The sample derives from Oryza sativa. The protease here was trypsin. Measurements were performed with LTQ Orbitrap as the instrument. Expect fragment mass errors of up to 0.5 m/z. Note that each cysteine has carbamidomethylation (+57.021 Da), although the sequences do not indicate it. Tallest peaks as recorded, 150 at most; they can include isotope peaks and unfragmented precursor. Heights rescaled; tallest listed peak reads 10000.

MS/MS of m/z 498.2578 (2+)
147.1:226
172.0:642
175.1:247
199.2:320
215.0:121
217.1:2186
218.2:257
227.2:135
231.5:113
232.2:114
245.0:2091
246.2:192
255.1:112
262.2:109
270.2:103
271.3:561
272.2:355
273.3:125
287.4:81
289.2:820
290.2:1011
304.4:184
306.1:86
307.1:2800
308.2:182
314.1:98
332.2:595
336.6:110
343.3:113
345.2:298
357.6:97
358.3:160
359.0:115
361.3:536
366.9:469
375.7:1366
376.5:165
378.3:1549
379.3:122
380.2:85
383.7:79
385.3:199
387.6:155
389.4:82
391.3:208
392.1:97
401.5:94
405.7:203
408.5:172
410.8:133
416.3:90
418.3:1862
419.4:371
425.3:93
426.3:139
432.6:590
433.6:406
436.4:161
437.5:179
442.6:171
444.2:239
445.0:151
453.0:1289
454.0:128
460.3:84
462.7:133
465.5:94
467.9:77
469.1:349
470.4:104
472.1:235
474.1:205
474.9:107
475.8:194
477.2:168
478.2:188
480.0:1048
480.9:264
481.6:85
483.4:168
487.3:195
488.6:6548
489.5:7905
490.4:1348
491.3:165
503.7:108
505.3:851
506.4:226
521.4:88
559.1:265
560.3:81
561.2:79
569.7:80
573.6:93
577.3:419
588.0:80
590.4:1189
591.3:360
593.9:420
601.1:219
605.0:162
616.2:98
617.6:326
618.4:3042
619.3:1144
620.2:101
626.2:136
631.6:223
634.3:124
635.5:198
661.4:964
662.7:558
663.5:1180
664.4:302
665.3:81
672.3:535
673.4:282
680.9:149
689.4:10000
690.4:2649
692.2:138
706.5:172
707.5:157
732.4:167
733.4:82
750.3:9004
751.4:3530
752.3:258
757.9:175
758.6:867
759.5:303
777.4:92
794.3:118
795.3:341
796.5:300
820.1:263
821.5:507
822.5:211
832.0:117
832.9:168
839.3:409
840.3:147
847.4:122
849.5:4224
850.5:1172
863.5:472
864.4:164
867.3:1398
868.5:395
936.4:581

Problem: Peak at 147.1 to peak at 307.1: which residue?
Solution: That is a gap of 160.0, so it matches cysteine (C) with carbamidomethylation (residue mass 160.0).

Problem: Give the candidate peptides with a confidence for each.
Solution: RFSNIACK [99%]

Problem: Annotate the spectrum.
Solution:
m/z 147.1: y1 +K
m/z 307.1: y2 +C
m/z 378.3: y3 +A
m/z 391.3: b3 +RFS
m/z 505.3: b4 +N
m/z 618.4: b5 +I
m/z 689.4: b6 +A
m/z 849.5: b7 +C
m/z 289.2: y2-H2O
m/z 290.2: y2-NH3
m/z 672.3: b6-NH3
m/z 590.4: a5
m/z 661.4: a6
m/z 489.5: precursor-H2O 2+
m/z 379.3: y3 13C
m/z 506.4: b4 13C
m/z 619.3: b5 13C
m/z 673.4: b6-NH3 13C
m/z 690.4: b6 13C
m/z 850.5: b7 13C

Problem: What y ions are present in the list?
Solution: y1, y2 and y3.

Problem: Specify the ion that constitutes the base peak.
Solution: For m/z 689.4, the assignment is b6: the first 6 residues (RFSNIA), charge 1+.

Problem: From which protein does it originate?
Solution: 40S ribosomal protein S18 (OsJ_12934, A3ANK5), residues 39 to 46 (not unique: other genes encoding it, 2).

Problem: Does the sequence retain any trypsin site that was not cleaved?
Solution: Missed sites: 1, after R1.